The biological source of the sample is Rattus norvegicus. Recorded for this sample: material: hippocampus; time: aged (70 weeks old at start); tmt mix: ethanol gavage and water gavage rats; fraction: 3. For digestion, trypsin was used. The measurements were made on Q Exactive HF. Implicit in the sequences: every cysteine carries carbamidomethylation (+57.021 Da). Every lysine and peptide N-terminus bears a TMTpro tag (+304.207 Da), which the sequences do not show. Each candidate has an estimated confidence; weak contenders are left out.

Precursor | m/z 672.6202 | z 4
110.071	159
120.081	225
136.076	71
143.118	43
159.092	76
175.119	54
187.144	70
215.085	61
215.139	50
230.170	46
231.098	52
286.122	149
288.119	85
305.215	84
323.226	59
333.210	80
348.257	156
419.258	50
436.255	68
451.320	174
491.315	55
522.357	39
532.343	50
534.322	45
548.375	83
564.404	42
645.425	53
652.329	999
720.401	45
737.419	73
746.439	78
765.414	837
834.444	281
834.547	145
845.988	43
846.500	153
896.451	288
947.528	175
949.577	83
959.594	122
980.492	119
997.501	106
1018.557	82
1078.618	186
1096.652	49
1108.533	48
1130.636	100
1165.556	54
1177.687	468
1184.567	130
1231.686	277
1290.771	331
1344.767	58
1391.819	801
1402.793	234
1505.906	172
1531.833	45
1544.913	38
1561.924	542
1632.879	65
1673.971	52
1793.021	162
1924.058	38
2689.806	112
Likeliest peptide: MTDIMTEGITIVEDINKR
Estimated probability: 0.99
Lower-ranked matches: none found
Modifications: only the fixed ones
Monoisotopic mass: 2686.4531 Da
Precursor mass error: -0.5 ppm
Species: Rattus norvegicus
Residues the ladder does not order: T2-D3, G8-I9, I15-K17
Marked peaks:
110.071	159 unassigned
120.081	225 unassigned
136.076	71 unassigned
143.118	43 unassigned
159.092	76 unassigned
175.119	54 y1
187.144	70 int IT-CO
215.085	61 unassigned
215.139	50 int IT
230.170	46 unassigned
231.098	52 int TE
286.122	149 unassigned
288.119	85 int TEG
305.215	84 cleaved tag
323.226	59 unassigned
333.210	80 unassigned
348.257	156 unassigned
419.258	50 unassigned
436.255	68 b1
451.320	174 unassigned
491.315	55 unassigned
522.357	39 unassigned
532.343	50 unassigned
534.322	45 unassigned
548.375	83 unassigned
564.404	42 unassigned
645.425	53 unassigned
652.329	999 b3
720.401	45 unassigned
737.419	73 a4
746.439	78 unassigned
765.414	837 b4
834.444	281 unassigned
834.547	145 y4
845.988	43 y12(2+)
846.500	153 unassigned
896.451	288 b5
947.528	175 unassigned
949.577	83 y5
959.594	122 unassigned
980.492	119 unassigned
997.501	106 b6
1018.557	82 unassigned
1078.618	186 y6
1096.652	49 unassigned
1108.533	48 b7-H2O
1130.636	100 unassigned
1165.556	54 b8-H2O
1177.687	468 y7
1184.567	130 unassigned
1231.686	277 unassigned
1290.771	331 y8
1344.767	58 unassigned
1391.819	801 y9
1402.793	234 unassigned
1505.906	172 unassigned
1531.833	45 unassigned
1544.913	38 unassigned
1561.924	542 y11
1632.879	65 unassigned
1673.971	52 unassigned
1793.021	162 unassigned
1924.058	38 unassigned
2689.806	112 unassigned